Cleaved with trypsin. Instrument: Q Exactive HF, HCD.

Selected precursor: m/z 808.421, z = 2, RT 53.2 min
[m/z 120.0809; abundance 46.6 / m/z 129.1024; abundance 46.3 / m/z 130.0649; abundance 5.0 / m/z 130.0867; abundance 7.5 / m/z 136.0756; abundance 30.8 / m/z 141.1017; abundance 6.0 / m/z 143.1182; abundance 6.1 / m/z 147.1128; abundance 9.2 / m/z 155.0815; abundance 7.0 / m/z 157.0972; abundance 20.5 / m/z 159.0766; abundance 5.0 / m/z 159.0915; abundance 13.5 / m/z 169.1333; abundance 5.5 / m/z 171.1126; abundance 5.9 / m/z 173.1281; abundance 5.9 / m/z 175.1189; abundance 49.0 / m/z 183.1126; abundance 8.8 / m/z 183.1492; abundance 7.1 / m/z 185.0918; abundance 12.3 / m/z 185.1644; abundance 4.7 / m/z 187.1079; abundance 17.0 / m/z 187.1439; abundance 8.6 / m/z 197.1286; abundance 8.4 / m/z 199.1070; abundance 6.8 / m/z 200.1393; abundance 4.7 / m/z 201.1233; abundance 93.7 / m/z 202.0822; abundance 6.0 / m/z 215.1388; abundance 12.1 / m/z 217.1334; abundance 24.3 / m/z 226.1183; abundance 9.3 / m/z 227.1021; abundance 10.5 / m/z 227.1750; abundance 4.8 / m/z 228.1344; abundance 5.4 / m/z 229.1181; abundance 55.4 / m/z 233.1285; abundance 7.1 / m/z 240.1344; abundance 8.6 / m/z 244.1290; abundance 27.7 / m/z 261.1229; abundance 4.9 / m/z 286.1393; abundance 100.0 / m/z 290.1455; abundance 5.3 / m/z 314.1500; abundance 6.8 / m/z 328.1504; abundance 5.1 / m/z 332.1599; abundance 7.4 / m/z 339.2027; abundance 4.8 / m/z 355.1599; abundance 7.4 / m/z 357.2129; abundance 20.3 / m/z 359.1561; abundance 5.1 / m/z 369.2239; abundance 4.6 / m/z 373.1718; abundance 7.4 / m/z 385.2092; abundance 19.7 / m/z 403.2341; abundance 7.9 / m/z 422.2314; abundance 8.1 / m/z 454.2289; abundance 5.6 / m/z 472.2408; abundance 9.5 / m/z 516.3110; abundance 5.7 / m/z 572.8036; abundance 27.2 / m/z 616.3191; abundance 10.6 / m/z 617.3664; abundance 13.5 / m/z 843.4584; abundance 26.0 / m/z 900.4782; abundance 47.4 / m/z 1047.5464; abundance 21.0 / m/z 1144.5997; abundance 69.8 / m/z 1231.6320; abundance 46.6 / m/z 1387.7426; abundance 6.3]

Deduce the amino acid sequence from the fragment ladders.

Precursor (2+) at m/z 808.421: neutral mass 1614.827 Da.

y series, reading in from the C-terminus, initial value water plus a proton (19.018):
y1 175.1189: +156.1011 = R
y2 290.1455: +115.0266 = D
y3 403.2341: +113.0886 = L/I
y4 516.3110: +113.0769 = L/I
y5 617.3664: +101.0554 = T
y7 843.4584: +226.0920 = a gap that may be E + P (this step gives no order)
y8 900.4782: +57.0198 = G
y9 1047.5464: +147.0682 = F
y10 1144.5997: +97.0533 = P
y11 1231.6320: +87.0323 = S
Gap between the last y ion and the whole peptide (MH+): 384.20 = an open gap

b series, N-terminal end first, starting from the mass of a proton (1.007):
b2 229.1181: +228.1108 = a gap that may be D + L/I, or E + V, or M + P (this step gives no order)
b3 286.1393: +57.0212 = G
b4 385.2092: +99.0699 = V
b5 472.2408: +87.0316 = S

So far the sequence reads {228.1108}GVSPFG{226.0920}TLLDR, with masses in place of the unread parts. Each L may be isoleucine.

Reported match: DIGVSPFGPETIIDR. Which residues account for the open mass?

228.1108 Da is DI, whose residues add up to 228.111.
226.0920 Da is PE, whose residues add up to 226.095.
The peptide's calculated mass is 1614.825 Da.

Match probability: 0.99
Labelled peaks: imm F (120.0809); int. GV-CO (129.1024); int. IG-CO (143.1182); int. GP (155.0815); int. GV (157.0972); int. IG (171.1126); y1 (175.1189); int. SP (185.0918); int. VS (187.1079); int. TI-CO (187.1439); int. TI-H2O (197.1286); int. PE-CO (199.1070); a2 (201.1233); int. TI (215.1388); int. GVS-H2O (226.1183); int. PE (227.1021); int. II (227.1750); b2 (229.1181); int. GVS (244.1290); b3 (286.1393); y2 (290.1455); int. SPF-H2O (314.1500); int. PET (328.1504); int. SPF (332.1599); a4 (357.2129); b4 (385.2092); y3 (403.2341); y7 2+ (422.2314); b5-H2O (454.2289); b5 (472.2408); y4 (516.3110); y10 2+ (572.8036); y11 2+ (616.3191); y5 (617.3664); y7 (843.4584); y8 (900.4782); y9 (1047.5464); y10 (1144.5997); y11 (1231.6320)